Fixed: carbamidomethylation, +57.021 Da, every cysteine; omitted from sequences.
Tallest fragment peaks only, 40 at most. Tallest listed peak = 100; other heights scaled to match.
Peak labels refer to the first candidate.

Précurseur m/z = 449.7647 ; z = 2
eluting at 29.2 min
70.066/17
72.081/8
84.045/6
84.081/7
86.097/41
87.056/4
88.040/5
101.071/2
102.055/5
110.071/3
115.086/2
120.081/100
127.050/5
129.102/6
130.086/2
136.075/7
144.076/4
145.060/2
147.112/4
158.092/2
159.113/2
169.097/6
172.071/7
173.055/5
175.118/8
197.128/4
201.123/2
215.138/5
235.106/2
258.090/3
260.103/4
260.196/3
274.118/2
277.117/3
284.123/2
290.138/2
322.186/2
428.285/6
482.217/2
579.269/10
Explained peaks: 70.066 is P immonium, 84.045 is E-H2O immonium, 84.081 is K-NH3 immonium, 86.097 is L/I immonium, 88.040 is D immonium, 102.055 is a1, 129.102 is y1-H2O, 130.086 is y1-NH3, 147.112 is y1, 215.138 is a2, 260.196 is y2, 284.123 is int(DPA), 428.285 is y4
Hits:
  ELLDPAIK - highly likely
Elemental formula: C41H71N9O13; Monoisotopic mass: 897.5171 Da; Intensity explained: 35%; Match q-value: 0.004; Measured neutral mass: 897.515 Da

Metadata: For digestion, trypsin was used. Acquired with HCD fragmentation.